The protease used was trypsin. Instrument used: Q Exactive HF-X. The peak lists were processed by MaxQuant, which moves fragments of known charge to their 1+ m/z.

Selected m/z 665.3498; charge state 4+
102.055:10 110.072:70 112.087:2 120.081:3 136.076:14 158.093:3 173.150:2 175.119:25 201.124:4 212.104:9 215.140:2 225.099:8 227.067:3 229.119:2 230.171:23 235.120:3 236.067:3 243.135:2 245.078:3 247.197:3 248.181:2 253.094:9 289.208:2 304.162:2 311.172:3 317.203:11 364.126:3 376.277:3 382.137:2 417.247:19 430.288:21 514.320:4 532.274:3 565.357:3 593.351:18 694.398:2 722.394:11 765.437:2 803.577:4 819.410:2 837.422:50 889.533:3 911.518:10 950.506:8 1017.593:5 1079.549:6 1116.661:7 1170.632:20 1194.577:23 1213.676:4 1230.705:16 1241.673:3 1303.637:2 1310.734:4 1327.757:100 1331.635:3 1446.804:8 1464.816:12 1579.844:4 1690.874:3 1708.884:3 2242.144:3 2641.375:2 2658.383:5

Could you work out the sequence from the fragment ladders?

Precursor: m/z 665.3498; charge: 4+; neutral mass: 2657.370 Da.

y series from the C-terminal end, starting value H2O + H+ (19.018):
y1 175.119: +156.101 = R
y2 304.162: +129.043 = E
y3 417.247: +113.085 = L/I
y4 532.274: +115.027 = D
y5 889.533: +357.259 = K(+229.16)
y6 1017.593: +128.060 = Q
y7 1116.661: +99.068 = V
y8 1230.705: +114.044 = N
y9 1327.757: +97.052 = P
y10 1464.816: +137.059 = H
y11 1579.844: +115.028 = D
y12 1708.884: +129.040 = E
From the final y ion to the whole peptide (MH+): 949.49 = residues not identified by this step

b series (read from the N-terminus; start 1.007, a proton):
b1 317.203: +316.196 = S with the terminal +229.16
b2 430.288: +113.085 = L/I
b3 593.351: +163.063 = Y
b4 722.394: +129.043 = E
b5 837.422: +115.028 = D
b6 950.506: +113.084 = L/I
b7 1079.549: +129.043 = E
b8 1194.577: +115.028 = D
b9 1331.635: +137.058 = H
b? 2242.144: +910.509 = residues not identified by this step
From the final b ion to the whole peptide (MH+ minus water): 398.22 = residues not identified by this step

Result: [+229.1629]-SLYEDLEDHPNVQK[+229.1629]DLER, 2657.370 Da (calculated). The masses do not tell L from I, so that choice is not read from the ladders.

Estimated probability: 99%
Labelled peaks: 1327.757 = y9, 110.072 = imm(H), 837.422 = b5, 175.119 = y1, 230.171 = whole tag, 1194.577 = b8, 430.288 = b2, 417.247 = y3, 593.351 = b3, 1230.705 = y8, 136.076 = imm(Y), 1464.816 = y10, 722.394 = b4, 317.203 = b1, 102.055 = imm(E), 911.518 = int(PNVQK[+229.1629]D), 253.094 = int(DH), 212.104 = int(PN), 225.099 = int(DH-CO), 950.506 = b6, 1446.804 = y10-H2O, 1116.661 = y7, 1079.549 = b7, 1017.593 = y6, 2658.383 = parent, 1310.734 = y9-NH3, 1579.844 = y11, 201.124 = int(DL-CO), 1213.676 = y8-NH3, 565.357 = a3, 245.078 = int(ED), 1708.884 = y12, 1331.635 = b9, 158.093 = y1-NH3, 2242.144 = b15, 235.120 = int(HP), 311.172 = int(PNV), 532.274 = y4, 889.533 = y5, 364.126 = int(EDH-H2O), 1690.874 = y12-H2O, 227.067 = int(ED-H2O), 694.398 = a4, 112.087 = imm(R-NH3), 382.137 = int(EDH), 289.208 = a1, 215.140 = int(LE-CO), 1303.637 = a9, 229.119 = int(DL), 819.410 = b5-H2O, 304.162 = y2, 243.135 = int(LE)